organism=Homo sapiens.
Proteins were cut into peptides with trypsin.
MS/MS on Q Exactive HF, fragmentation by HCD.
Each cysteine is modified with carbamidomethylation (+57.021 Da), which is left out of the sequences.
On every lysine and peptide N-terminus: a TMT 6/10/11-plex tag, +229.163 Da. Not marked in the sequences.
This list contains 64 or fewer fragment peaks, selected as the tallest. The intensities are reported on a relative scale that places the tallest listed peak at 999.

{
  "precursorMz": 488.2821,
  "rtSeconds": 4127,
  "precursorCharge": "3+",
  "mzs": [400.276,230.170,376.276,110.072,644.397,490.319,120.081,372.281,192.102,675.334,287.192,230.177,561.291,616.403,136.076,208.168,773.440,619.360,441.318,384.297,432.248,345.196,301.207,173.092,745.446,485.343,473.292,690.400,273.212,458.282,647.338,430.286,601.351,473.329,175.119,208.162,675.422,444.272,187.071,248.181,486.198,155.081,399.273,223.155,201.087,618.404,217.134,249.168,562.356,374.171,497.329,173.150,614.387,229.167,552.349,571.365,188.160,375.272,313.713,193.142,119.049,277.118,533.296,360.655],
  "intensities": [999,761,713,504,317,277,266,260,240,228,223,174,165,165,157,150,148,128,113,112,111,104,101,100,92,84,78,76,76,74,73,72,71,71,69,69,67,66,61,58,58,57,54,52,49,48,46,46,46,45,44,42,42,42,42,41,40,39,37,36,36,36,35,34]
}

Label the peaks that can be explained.
imm F	120.081
int EA-CO	173.092
int EA	201.087
intact tag	230.170
int FE	277.118
b1	287.192
a2	372.281
int PFE	374.171
y1	376.276
b2	400.276
y2-NH3	473.292
y2	490.319
b3	497.329
y3-H2O	601.351
a4	616.403
y3	619.360
b4	644.397
y4	690.400
a5	745.446
b5	773.440

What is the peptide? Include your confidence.
GLPFEAENK (confidence 99%)

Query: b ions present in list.
b1, b2, b3, b4 and b5.

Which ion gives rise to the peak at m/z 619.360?
The peak at m/z 619.360 belongs to y3, i.e. the last 3 residues (ENK), charge 1+.

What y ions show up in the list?
y1, y2, y3 and y4.